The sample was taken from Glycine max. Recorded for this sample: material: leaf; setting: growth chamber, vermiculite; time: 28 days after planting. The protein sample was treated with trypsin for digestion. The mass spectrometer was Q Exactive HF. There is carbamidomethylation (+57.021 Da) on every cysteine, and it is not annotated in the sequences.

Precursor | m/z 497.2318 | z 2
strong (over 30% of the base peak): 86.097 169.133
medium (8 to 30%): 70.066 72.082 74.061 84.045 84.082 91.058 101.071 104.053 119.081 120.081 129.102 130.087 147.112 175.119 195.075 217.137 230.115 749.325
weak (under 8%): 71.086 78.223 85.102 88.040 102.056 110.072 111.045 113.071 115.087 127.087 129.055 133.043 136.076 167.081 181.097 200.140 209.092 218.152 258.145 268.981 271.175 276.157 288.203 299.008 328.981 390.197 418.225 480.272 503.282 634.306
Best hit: LMDDTAEAK, 0.98
Molecular formula: C40H68N10O17S
Theoretical neutral mass: 992.4485 Da
Precursor error: +0.6 ppm
Explained intensity: 52%
Bonds covered: 5 of 8
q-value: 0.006
Residues the ladder does not order: L1-M2, D4-T5, A6-E7
Fragment annotation:
74.061	T immonium
84.045	E-H2O immonium
84.082	K-NH3 immonium
86.097	L/I immonium
88.040	D immonium
102.056	E immonium
104.053	M immonium
129.102	y1-H2O
130.087	y1-NH3
147.112	y1
200.140	y2-H2O
217.137	a2
218.152	y2
418.225	y4
634.306	y6
749.325	y7